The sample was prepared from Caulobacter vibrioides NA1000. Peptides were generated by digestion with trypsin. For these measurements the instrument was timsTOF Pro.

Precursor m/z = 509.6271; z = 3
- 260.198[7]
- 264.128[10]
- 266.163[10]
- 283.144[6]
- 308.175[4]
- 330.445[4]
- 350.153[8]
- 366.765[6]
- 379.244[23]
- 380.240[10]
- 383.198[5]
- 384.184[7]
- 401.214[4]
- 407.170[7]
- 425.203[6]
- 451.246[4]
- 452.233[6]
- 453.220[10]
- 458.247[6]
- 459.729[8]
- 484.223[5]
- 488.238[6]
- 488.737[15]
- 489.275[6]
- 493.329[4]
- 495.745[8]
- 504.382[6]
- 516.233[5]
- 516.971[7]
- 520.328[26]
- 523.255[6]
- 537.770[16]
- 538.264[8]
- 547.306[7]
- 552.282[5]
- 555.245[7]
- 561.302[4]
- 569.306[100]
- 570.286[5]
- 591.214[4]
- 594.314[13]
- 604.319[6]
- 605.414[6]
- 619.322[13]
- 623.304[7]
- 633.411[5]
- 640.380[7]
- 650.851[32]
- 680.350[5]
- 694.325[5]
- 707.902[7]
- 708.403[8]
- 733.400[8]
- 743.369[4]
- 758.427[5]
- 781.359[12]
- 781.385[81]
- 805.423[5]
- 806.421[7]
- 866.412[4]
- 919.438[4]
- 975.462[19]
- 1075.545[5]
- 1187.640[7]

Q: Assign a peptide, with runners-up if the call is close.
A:
1. ILILVGHPDPAPER (99%)

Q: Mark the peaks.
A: 383.198 y3-H2O | 384.184 y3-NH3 | 401.214 y3 | 407.170 GHPD internal | 459.729 y8²⁺ | 488.238 y9²⁺ | 537.770 y10²⁺ | 552.282 y5-NH3 | 569.306 y5 | 594.314 y11²⁺ | 650.851 y12²⁺ | 781.385 y7 | 975.462 y9 | 1187.640 y11

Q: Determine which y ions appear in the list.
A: y3, y5, y7, y8, y9, y10, y11 and y12.